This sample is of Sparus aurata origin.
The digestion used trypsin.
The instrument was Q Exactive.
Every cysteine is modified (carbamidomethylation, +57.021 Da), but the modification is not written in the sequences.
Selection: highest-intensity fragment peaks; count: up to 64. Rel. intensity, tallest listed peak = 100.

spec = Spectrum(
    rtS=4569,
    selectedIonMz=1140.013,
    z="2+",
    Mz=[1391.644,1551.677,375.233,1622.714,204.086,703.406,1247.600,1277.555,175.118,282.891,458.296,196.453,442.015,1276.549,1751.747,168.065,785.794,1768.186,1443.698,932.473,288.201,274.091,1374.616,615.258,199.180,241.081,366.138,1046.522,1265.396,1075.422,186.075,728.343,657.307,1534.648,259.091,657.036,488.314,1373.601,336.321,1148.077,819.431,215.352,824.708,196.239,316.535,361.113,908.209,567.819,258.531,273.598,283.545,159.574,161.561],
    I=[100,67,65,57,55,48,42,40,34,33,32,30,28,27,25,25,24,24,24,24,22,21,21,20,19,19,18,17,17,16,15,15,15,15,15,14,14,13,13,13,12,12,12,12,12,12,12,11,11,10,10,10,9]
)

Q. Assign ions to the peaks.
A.
175.12: y1
288.20: y2
375.23: y3
488.31: y4
703.41: y6
932.47: y8
1046.52: y9
1247.60: y11
1391.64: y13
1551.68: y14
1622.71: y15
1751.75: y16
657.31: b6
728.34: b7
1374.62: y13-NH3
1534.65: y14-NH3
199.18: a2
241.08: int EE-H2O
259.09: int EE
361.11: int EAC

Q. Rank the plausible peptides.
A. LIGDEEACGSSNNNDNTLSLR [high]

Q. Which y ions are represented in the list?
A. y1, y2, y3, y4, y6, y8, y9, y11, y13, y14, y15 and y16.

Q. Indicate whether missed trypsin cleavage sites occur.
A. No, none.

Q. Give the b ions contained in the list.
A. b6 and b7.